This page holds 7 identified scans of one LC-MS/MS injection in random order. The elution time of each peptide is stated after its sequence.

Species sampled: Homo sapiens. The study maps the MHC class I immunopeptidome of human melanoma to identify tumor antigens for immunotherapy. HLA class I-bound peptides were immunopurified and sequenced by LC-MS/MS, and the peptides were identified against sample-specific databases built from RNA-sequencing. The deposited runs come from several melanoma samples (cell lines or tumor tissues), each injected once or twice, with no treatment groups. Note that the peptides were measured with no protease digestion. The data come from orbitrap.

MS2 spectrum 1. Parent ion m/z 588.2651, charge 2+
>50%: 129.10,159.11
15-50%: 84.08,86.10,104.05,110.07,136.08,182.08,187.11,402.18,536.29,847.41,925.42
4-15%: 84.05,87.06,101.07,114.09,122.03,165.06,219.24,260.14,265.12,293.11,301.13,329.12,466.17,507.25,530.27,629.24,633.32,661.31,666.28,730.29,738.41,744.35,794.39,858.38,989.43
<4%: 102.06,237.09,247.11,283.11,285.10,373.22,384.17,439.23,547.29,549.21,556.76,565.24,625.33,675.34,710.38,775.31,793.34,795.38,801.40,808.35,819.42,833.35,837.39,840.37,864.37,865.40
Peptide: SVMKTYHM[+15.9949]Y
P(correct): 0.99
Fragment ions: 84.08 -> K-NH3 immonium; 104.05 -> M immonium; 110.07 -> H immonium; 136.08 -> Y immonium; 159.11 -> a2; 182.08 -> y1; 187.11 -> b2; 260.14 -> MK internal; 265.12 -> y2-CH4SO; 285.10 -> HM[+15.9949] internal; 301.13 -> YH internal; 329.12 -> y2; 402.18 -> y3-CH4SO; 466.17 -> y3; 530.27 -> KTYH internal; 547.29 -> b5; 549.21 -> TYHM[+15.9949] internal; 565.24 -> y4-CH4SO; 629.24 -> y4; 730.29 -> y5; 794.39 -> y6-CH4SO; 819.42 -> a7; 840.37 -> y6-H2O; 847.41 -> b7; 858.38 -> y6; 925.42 -> y7-CH4SO; 989.43 -> y7
RT (min): 35.1

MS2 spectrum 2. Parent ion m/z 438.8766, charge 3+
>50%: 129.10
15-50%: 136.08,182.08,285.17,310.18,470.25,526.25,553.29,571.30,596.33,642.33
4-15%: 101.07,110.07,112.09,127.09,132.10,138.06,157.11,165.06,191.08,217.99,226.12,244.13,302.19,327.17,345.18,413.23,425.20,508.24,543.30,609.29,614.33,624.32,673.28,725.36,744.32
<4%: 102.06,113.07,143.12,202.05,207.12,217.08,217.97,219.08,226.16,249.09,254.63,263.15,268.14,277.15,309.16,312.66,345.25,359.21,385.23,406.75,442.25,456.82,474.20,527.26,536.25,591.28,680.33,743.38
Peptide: RQQGTAM[+15.9949]TDKY
P(correct): 0.99
Fragment ions: 101.07 -> Q immonium; 112.09 -> R-NH3 immonium; 136.08 -> Y immonium; 182.08 -> y1; 191.08 -> AM[+15.9949]-CO internal; 207.12 -> b3++; 217.08 -> TD internal; 219.08 -> AM[+15.9949] internal; 244.13 -> DK internal; 249.09 -> M[+15.9949]T internal; 254.63 -> y4-H2O++; 268.14 -> b2-NH3; 277.15 -> b5-H2O++; 285.17 -> b2; 310.18 -> y2; 312.66 -> b6-H2O++; 327.17 -> TDK-H2O internal; 345.18 -> TDK internal; 385.23 -> a3; 413.23 -> b3; 425.20 -> y3; 442.25 -> a4; 470.25 -> b4; 508.24 -> y4-H2O; 526.25 -> y4; 543.30 -> a5; 553.29 -> b5-H2O; 571.30 -> b5; 609.29 -> y5-CH4SO; 614.33 -> a6; 624.32 -> b6-H2O; 642.33 -> b6; 673.28 -> y5; 680.33 -> y6-CH4SO; 744.32 -> y6
RT (min): 19.1

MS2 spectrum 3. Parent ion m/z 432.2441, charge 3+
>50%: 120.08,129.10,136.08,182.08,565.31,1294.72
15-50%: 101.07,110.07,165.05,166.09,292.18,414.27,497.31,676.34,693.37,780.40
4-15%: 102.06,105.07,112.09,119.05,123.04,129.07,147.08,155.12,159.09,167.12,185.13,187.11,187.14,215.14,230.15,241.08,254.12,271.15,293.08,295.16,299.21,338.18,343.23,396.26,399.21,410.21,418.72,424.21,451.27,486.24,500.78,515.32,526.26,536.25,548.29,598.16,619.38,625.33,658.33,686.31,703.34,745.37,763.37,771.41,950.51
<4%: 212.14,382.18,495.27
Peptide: KTIATSQNRIY
P(correct): 0.99
Fragment ions: 101.07 -> Q immonium; 112.09 -> R-NH3 immonium; 136.08 -> Y immonium; 182.08 -> y1; 185.13 -> IA internal; 187.14 -> TI-CO internal; 212.14 -> b2-H2O; 215.14 -> TI internal; 230.15 -> b2; 271.15 -> NR internal; 295.16 -> y2; 343.23 -> b3; 396.26 -> b4-H2O; 399.21 -> QNR internal; 414.27 -> b4; 451.27 -> y3; 486.24 -> SQNR internal; 497.31 -> b5-H2O; 500.78 -> b9++; 515.32 -> b5; 548.29 -> y4-NH3; 565.31 -> y4; 676.34 -> y5-NH3; 693.37 -> y5; 763.37 -> y6-NH3; 780.40 -> y6; 1294.72 -> precursor
RT (min): 36.8

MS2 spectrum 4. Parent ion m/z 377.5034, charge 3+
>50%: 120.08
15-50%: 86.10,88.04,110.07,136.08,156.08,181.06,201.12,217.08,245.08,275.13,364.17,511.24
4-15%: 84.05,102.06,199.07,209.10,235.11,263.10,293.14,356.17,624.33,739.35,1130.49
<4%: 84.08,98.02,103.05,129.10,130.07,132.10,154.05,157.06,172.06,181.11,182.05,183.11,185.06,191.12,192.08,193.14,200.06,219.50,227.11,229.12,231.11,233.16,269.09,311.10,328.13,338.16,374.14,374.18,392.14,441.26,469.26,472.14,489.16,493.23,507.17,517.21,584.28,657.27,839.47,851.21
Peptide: DEFDLFAHH
P(correct): 0.99
Fragment ions: 84.05 -> E-H2O immonium; 86.10 -> L/I immonium; 88.04 -> a1; 102.06 -> E immonium; 110.07 -> H immonium; 120.08 -> F immonium; 156.08 -> y1; 181.11 -> AH-CO internal; 201.12 -> DL-CO internal; 209.10 -> AH internal; 217.08 -> a2; 229.12 -> DL internal; 235.11 -> FD-CO internal; 245.08 -> b2; 263.10 -> FD internal; 275.13 -> y2-H2O; 293.14 -> y2; 356.17 -> FAH internal; 364.17 -> y3; 374.14 -> b3-H2O; 392.14 -> b3; 469.26 -> LFAH internal; 489.16 -> b4-H2O; 493.23 -> y4-H2O; 507.17 -> b4; 511.24 -> y4; 624.33 -> y5; 739.35 -> y6; 1130.49 -> precursor
RT (min): 75.6

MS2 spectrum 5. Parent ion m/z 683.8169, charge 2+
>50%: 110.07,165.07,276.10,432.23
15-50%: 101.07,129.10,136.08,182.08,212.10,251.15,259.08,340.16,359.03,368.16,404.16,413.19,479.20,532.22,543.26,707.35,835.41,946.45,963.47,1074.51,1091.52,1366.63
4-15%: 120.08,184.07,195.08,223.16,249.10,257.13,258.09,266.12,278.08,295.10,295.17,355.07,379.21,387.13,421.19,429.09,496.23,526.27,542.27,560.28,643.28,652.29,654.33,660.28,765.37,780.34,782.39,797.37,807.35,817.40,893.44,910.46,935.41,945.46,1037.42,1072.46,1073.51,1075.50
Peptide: M[+15.9949]QQQQFQHLY
P(correct): 0.99
Fragment ions: 110.07 -> H immonium; 120.08 -> F immonium; 136.08 -> Y immonium; 182.08 -> y1; 212.10 -> b2-CH4SO; 223.16 -> HL-CO internal; 251.15 -> HL internal; 257.13 -> QQ internal; 258.09 -> b2-H2O; 259.08 -> b2-NH3; 266.12 -> QH internal; 276.10 -> b2; 295.17 -> y2; 340.16 -> b3-CH4SO; 379.21 -> QHL internal; 387.13 -> b3-NH3; 404.16 -> b3; 413.19 -> FQH internal; 432.23 -> y3; 526.27 -> FQHL internal; 532.22 -> b4; 543.26 -> y4-NH3; 560.28 -> y4; 660.28 -> b5; 707.35 -> y5; 807.35 -> b6; 835.41 -> y6; 935.41 -> b7; 946.45 -> y7-NH3; 963.47 -> y7; 1072.46 -> b8; 1074.51 -> y8-NH3; 1091.52 -> y8; 1366.63 -> precursor
RT (min): 54.5

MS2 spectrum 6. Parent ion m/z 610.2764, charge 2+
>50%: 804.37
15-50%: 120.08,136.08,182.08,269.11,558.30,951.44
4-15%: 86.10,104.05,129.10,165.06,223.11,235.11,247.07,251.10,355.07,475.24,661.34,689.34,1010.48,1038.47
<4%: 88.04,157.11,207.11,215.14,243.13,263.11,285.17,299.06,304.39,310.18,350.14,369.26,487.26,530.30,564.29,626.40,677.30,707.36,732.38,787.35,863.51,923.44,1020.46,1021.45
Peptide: RQTTAMDFSY
P(correct): 0.99
Fragment ions: 88.04 -> D immonium; 104.05 -> M immonium; 120.08 -> F immonium; 136.08 -> Y immonium; 182.08 -> y1; 207.11 -> FS-CO internal; 235.11 -> FS internal; 247.07 -> MD internal; 251.10 -> y2-H2O; 263.11 -> DF internal; 269.11 -> y2; 285.17 -> b2; 350.14 -> DFS internal; 487.26 -> b4; 530.30 -> a5; 558.30 -> b5; 661.34 -> a6; 689.34 -> b6; 787.35 -> b7-NH3; 804.37 -> b7; 923.44 -> a8; 951.44 -> b8; 1010.48 -> a9; 1020.46 -> b9-H2O; 1021.45 -> b9-NH3; 1038.47 -> b9
RT (min): 61.4

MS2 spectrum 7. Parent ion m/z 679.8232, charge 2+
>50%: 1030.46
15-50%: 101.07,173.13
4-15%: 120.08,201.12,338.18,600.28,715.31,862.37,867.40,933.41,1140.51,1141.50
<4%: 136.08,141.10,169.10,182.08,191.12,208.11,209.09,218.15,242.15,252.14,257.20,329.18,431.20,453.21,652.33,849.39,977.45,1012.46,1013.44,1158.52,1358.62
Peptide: SLQPAFDFDRY
P(correct): 0.99
Fragment ions: 120.08 -> F immonium; 136.08 -> Y immonium; 141.10 -> PA-CO internal; 169.10 -> PA internal; 173.13 -> a2; 182.08 -> y1; 201.12 -> b2; 242.15 -> LQ internal; 329.18 -> b3; 338.18 -> y2; 431.20 -> PAFD internal; 453.21 -> y3; 600.28 -> y4; 715.31 -> y5; 862.37 -> y6; 933.41 -> y7; 1012.46 -> y8-H2O; 1013.44 -> y8-NH3; 1030.46 -> y8; 1140.51 -> y9-H2O; 1141.50 -> y9-NH3; 1158.52 -> y9
RT (min): 82.8